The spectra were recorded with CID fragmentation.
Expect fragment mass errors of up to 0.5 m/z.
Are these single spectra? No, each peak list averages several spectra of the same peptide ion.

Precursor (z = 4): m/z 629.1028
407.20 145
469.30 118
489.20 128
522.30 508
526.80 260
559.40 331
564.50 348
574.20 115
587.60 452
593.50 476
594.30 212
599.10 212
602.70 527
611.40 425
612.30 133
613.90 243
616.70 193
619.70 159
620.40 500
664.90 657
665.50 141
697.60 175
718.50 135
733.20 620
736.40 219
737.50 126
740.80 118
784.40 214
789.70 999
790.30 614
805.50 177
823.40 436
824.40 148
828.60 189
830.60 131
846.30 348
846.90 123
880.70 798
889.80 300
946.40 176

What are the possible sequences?
GKLPVVDKDDNLVALLSLTDLM(+15.99)K
Chance of being right: 99%
Competing matches: none close

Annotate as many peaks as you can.
407.20 is y3, 489.20 is b14+++, 522.30 is y4, 526.80 is b15+++, 564.50 is b16+++, 593.50 is b17+++, 602.70 is y16+++, 664.90 is b19+++, 697.60 is b13++, 733.20 is b14++, 736.40 is y6, 737.50 is y6 M+1, 789.70 is b15++, 805.50 is y7-H2O, 823.40 is y7, 824.40 is y7 M+1, 846.30 is b16++, 889.80 is b17++, 946.40 is b18++